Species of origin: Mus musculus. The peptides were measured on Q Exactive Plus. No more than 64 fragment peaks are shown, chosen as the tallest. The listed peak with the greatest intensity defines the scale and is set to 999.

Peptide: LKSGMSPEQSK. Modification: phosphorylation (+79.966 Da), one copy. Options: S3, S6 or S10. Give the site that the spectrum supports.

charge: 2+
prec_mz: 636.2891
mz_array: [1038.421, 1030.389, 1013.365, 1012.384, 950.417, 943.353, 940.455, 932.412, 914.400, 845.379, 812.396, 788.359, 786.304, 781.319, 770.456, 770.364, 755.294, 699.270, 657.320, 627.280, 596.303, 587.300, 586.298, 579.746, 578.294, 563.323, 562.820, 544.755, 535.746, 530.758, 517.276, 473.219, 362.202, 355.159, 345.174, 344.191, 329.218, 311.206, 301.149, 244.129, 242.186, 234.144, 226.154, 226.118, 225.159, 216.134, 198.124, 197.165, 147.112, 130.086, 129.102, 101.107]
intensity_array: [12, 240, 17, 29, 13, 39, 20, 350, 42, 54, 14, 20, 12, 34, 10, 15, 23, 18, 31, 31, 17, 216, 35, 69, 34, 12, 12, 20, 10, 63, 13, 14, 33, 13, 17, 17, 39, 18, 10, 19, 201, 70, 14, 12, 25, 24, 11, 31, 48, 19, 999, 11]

The ions b3 at 329.218, y6 at 755.294 and y8 at 943.353 fit S6 and not S3. Compatible with y2 at 234.144, y3 at 362.202 and b9 at 1038.421: S6. Not compatible: S10. So it is S6: LKSGMS(+79.97)PEQSK.

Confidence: confident, 99%
Interpreted peaks: immonium K (101.11) | y1-H2O (129.10) | y1-NH3 (130.09) | y1 (147.11) | y2-H2O (216.13) | b2-NH3 (225.16) | y2 (234.14) | b2 (242.19) | b3-H2O (311.21) | b3 (329.22) | y3-H2O (344.19) | y3-NH3 (345.17) | PEQ internal (355.16) | y3 (362.20) | b5 (517.28) | y10-H3PO4++ (530.76) | y10++ (579.75) | b6-H3PO4 (586.30) | precursor-H3PO4++ (587.30) | precursor-H2O++ (627.28) | y6-H3PO4 (657.32) | y6 (755.29) | y7-H3PO4 (788.36) | b8-H3PO4 (812.40) | y8-H3PO4 (845.38) | y9-H3PO4 (932.41) | b9-H3PO4 (940.46) | y8 (943.35) | y9-H2O (1012.38) | y9-NH3 (1013.37) | y9 (1030.39) | b9 (1038.42)